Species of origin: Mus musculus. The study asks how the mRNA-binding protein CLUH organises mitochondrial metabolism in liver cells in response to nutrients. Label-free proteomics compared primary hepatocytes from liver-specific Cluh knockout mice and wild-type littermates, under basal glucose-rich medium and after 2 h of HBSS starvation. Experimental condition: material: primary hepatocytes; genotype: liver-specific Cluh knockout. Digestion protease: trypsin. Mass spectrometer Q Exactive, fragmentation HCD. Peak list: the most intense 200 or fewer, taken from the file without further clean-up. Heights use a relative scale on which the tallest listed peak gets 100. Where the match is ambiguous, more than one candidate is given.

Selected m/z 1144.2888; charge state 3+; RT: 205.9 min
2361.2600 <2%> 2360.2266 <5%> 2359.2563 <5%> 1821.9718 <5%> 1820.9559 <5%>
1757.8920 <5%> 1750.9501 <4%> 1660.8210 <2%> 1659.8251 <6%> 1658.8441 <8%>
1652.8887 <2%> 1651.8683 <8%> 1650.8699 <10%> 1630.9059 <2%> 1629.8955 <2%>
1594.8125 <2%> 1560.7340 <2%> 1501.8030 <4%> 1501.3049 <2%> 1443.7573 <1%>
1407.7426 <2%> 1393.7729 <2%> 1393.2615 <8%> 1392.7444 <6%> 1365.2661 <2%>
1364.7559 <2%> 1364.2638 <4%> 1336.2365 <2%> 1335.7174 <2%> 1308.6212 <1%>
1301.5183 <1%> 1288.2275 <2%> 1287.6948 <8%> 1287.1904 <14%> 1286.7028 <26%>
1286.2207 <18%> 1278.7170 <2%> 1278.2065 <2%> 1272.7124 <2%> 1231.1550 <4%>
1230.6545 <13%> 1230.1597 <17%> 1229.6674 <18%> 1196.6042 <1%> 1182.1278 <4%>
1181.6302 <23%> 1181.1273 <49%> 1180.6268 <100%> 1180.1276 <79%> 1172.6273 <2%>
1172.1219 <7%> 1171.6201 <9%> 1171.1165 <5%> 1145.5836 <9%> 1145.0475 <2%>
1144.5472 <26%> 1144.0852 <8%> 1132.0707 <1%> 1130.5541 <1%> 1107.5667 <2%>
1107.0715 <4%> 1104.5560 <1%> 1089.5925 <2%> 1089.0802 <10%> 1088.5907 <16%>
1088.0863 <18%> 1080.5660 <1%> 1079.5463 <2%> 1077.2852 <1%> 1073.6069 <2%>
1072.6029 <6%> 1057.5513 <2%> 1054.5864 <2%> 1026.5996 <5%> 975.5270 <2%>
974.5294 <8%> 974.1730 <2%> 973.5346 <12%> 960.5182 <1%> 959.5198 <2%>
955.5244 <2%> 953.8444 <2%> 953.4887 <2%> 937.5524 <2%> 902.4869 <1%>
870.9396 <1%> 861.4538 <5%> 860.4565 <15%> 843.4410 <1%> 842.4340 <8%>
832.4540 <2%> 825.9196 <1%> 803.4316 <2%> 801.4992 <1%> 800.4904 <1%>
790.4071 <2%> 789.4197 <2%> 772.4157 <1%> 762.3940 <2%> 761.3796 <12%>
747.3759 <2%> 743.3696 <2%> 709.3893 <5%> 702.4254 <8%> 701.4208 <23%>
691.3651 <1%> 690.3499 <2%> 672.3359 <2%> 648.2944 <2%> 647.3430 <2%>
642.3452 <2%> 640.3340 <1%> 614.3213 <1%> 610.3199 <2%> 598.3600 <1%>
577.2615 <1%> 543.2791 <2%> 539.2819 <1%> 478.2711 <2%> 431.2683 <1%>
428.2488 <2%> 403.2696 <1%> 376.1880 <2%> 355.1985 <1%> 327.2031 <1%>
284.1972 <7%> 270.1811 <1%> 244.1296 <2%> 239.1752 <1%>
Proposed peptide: AVIFDTGGVLVPSPGTVAVGWEVQNHVPSGTIVK (prob. 0.90)
Modifications: none; Precursor mass error: +4.3 ppm; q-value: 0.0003; Protein: Acyl-CoA dehydrogenase family member 10 (Acad10, Q8K370); Neutral mass: 3429.845 Da
Matched peaks: int. GVL 270.18 | b3 284.20 | int. GGVL 327.20 | int. PGTV 355.20 | int. IFD 376.19 | a4 403.27 | b4 431.27 | int. PSPGTV 539.28 | b6 647.34 | y7 701.42 | y7 isotope 702.43 | b8-H2O 743.37 | b8 761.38 | y8 800.49 | y8 isotope 801.50 | y15(2+) 825.92 | a9 832.45 | b9-H2O 842.43 | b9-H2O isotope 843.44 | b9 860.46 | b9 isotope 861.45 | y17-NH3(2+) 902.49 | y9 937.55 | b10-H2O 955.52 | b10 973.53 | b10 isotope 974.53 | b10 2nd isotope 975.53 | b11-H2O 1054.59 | b11 1072.60 | b11 isotope 1073.61 | y21(2+) 1088.09 | y21(2+) isotope 1088.59 | y23-H2O(2+) 1171.12 | y23-NH3(2+) 1171.62 | y23-NH3(2+) isotope 1172.12 | y23-NH3(2+) 2nd isotope 1172.63 | y23(2+) 1180.13 | y23(2+) isotope 1180.63 | y23(2+) 2nd isotope 1181.13 | y23(2+) 3rd isotope 1181.63 | y24(2+) 1229.67 | y24(2+) isotope 1230.16 | y24(2+) 2nd isotope 1230.65 | y24(2+) 3rd isotope 1231.16 | y25(2+) 1286.22 | y26(2+) 1335.72 | y27(2+) 1364.26 | y27(2+) isotope 1364.76 | y27(2+) 2nd isotope 1365.27 | y28(2+) 1392.74 | y13 1407.74 | y15 1650.87 | y15 isotope 1651.87 | y17 1820.96 | y17 isotope 1821.97 | y23 2359.26